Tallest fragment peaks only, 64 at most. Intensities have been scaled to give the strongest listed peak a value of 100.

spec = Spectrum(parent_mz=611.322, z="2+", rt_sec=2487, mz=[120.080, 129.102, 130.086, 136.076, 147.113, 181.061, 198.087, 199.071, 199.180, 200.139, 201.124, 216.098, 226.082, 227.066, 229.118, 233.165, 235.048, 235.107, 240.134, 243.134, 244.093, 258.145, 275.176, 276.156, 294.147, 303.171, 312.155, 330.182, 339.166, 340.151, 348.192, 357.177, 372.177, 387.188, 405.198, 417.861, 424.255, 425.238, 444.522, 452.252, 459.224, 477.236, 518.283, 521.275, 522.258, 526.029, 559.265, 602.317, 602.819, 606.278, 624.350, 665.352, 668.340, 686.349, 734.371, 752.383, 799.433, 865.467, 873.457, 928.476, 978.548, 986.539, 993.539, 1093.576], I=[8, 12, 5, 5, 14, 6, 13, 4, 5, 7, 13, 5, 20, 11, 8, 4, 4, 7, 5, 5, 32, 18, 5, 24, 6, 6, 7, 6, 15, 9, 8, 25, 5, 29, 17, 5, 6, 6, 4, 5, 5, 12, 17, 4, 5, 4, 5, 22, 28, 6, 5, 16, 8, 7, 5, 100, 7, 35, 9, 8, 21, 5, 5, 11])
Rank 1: QDLISFIEEK
Probability correct: 0.99
Modifications: none | Calculated mass: 1220.6289 Da | Share of listed intensity explained: 79% | Bonds covered: 9 of 9 | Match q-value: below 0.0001 | Source protein: DUF6985 domain-containing protein (Fjoh_4150, A5FCA2) | Location: 28-37 | Protein's organism: Flavobacterium johnsoniae | Residues the ladder does not order: none
Identified fragments: y1 147.113, y2 276.156, y3 405.198, y4 518.283, y5 665.352, y6 752.383, y7 865.467, y8 978.548, y9 1093.576, b2 244.093, b3 357.177, y1-H2O 129.102, y1-NH3 130.086, y2-H2O 258.145, y3-H2O 387.188, y6-H2O 734.371, b2-H2O 226.082, b2-NH3 227.066, b3-H2O 339.166, b3-NH3 340.151, b4-H2O 452.252, b6-H2O 686.349, b7-H2O 799.433, b8-H2O 928.476, a2 216.098, precursor-H2O²⁺ 602.317, int IS 201.124, int DL 229.118, int SF 235.107, int IE 243.134, int ISF-H2O 330.182, int ISF 348.192, int IEE 372.177, int SFIE 477.236, imm. F 120.080, precursor-H2O²⁺ isotope 602.819

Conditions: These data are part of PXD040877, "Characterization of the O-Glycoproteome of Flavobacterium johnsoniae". The sample analysed here came from Flavobacterium johnsoniae UW101. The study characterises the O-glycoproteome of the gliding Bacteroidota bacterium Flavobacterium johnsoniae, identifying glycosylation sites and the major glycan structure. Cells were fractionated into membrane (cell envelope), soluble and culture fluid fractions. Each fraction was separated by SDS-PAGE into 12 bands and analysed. Recorded for this sample: strain: UW101; extract: SDS-PAGE gel bands, trypsin digest. Protease: trypsin. The spectra were recorded on Orbitrap Fusion Lumos.